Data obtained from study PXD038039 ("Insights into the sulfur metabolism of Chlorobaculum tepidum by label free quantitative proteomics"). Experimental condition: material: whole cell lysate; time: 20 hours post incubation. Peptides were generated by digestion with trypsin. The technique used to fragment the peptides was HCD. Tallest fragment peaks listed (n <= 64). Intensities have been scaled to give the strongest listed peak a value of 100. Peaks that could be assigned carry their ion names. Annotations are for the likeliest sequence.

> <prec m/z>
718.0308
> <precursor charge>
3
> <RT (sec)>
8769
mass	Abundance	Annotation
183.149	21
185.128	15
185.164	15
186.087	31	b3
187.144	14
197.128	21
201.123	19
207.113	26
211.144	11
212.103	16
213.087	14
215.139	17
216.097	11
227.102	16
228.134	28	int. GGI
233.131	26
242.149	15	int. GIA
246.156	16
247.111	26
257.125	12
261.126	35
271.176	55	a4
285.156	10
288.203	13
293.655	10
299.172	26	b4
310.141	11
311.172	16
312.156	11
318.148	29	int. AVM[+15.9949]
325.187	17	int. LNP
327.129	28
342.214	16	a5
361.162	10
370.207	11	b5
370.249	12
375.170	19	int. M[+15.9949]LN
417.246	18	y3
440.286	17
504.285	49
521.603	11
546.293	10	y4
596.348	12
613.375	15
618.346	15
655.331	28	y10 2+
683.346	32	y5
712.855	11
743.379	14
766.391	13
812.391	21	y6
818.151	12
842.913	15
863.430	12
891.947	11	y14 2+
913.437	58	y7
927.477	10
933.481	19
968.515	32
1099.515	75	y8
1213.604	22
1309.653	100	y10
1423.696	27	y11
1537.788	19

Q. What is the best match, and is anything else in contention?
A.
- AGGIAVM[+15.9949]LNPLWTEHELER 99%

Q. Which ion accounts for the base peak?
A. m/z 1309.653 is labelled y10, which refers to the last 10 residues (PLWTEHELER), charge 1+.